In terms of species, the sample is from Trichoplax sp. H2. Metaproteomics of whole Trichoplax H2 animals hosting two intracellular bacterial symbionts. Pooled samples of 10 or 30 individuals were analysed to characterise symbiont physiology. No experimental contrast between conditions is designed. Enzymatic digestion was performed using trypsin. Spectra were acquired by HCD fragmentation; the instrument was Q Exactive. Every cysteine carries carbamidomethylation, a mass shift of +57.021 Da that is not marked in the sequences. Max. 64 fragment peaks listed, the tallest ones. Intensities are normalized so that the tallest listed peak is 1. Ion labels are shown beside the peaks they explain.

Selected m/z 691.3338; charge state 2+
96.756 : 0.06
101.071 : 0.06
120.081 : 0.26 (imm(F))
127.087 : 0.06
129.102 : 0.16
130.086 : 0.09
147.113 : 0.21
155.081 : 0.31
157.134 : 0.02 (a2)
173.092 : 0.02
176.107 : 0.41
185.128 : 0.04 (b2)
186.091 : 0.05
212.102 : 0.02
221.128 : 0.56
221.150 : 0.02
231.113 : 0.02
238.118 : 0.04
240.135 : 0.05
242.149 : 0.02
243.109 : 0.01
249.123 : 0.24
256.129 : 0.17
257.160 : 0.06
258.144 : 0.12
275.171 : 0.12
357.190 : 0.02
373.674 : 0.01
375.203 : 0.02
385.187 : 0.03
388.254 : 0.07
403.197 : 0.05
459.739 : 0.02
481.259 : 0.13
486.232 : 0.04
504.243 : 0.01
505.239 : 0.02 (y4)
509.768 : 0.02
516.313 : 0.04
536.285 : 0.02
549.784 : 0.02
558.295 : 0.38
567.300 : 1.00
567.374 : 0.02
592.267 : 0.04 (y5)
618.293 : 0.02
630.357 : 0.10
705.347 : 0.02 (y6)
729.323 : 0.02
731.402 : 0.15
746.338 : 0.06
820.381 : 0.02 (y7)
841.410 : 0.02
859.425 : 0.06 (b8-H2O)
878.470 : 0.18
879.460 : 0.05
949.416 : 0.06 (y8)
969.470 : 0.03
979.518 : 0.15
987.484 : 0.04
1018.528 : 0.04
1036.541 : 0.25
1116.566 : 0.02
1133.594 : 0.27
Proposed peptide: IATFEDLSSENR
Probability: 85%
Other candidates: none found
Modifications: none
Formula: C58H92N16O23
Explained intensity: 8%
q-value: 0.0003
Source protein: Sulfide:quinone oxidoreductase, mitochondrial (TRIADDRAFT_49680, B3RLI1)
Stretches of unproven order: I1-A2, T3-F4, S9-R12
Apparently also in the isolation window: FTPGTFTNQIQK (2+, m/z 691.36): 147.113 is y1 | 249.123 is b2 | 275.171 is y2 | 388.254 is y3 | 403.197 is b4 | 504.243 is b5 | 516.313 is y4 | 630.357 is y5 | 731.402 is y6 | 878.470 is y7 | 979.518 is y8 | 1036.541 is y9 | 1133.594 is y10